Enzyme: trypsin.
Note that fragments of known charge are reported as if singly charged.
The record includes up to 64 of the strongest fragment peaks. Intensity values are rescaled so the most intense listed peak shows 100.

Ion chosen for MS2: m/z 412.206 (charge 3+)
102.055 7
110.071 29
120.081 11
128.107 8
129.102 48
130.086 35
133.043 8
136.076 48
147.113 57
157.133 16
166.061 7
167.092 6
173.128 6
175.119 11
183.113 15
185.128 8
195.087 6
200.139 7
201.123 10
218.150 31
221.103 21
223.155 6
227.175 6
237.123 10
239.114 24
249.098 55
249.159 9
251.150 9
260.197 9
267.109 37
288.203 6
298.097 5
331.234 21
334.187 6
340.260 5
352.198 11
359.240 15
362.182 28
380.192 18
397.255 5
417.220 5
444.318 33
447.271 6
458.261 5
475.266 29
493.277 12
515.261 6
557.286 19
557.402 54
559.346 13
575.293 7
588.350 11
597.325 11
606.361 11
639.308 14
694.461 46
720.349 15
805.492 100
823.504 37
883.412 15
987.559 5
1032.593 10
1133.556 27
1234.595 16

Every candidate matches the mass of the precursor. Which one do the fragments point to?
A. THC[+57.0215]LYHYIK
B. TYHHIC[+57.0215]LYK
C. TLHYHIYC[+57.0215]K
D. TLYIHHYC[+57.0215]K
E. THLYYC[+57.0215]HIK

E = THLYYC[+57.0215]HIK. How many b and y ions does each candidate match? 4 for A, 3 for B, 6 for C, 2 for D and 10 for E.

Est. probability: 99%
Ion assignments: 110.071 imm(H), 129.102 y1-H2O, 130.086 y1-NH3, 133.043 imm(C(cam)), 136.076 imm(Y), 147.113 y1, 221.103 b2-H2O, 239.114 b2, 260.197 y2, 334.187 b3-H2O, 352.198 b3, 397.255 y3, 515.261 b4, 557.286 y4, 720.349 y5, 883.412 y6, 1133.556 y8, 1234.595 precursor